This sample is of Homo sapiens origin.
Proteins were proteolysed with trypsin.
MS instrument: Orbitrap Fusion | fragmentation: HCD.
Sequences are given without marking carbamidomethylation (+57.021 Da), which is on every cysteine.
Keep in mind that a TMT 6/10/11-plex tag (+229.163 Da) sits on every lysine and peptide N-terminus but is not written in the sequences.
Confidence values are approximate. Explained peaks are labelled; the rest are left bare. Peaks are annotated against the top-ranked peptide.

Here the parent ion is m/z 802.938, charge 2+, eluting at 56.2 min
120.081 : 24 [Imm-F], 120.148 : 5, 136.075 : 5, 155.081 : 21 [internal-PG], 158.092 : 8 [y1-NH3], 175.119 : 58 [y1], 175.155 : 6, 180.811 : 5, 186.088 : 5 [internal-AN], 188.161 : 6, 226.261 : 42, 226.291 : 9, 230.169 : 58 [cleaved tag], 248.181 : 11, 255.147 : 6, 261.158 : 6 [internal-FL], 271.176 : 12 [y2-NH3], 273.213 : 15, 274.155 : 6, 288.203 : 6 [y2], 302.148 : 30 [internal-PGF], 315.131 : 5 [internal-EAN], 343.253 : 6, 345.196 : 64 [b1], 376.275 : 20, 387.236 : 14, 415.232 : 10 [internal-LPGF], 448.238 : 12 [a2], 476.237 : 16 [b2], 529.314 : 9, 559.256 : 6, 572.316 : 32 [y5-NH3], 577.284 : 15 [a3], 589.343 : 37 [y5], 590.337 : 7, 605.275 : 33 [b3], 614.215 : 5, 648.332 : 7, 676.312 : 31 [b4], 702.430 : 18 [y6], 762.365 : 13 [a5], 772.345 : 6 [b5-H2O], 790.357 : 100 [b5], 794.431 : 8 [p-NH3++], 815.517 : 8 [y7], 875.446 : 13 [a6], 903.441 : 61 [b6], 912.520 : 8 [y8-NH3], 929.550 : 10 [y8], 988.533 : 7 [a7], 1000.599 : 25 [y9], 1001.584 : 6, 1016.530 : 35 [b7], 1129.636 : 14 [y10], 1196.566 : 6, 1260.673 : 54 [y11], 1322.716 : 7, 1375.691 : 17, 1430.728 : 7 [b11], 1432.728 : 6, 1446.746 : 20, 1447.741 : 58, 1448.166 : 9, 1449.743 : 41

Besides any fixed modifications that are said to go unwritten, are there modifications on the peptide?
No, none.

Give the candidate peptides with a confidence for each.
DMEANLLPGFLR
ID confidence: 99%
Alternatives: none found

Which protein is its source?
Origin recognition complex subunit 5 (ORC5, O43913), residues 132 to 143.

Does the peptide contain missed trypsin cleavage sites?
The peptide contains none.

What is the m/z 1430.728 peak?
The signal at m/z 1430.728 corresponds to b11, namely the first 11 residues (DMEANLLPGFL), charge 1+.

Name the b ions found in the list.
b1, b2, b3, b4, b5, b6, b7 and b11.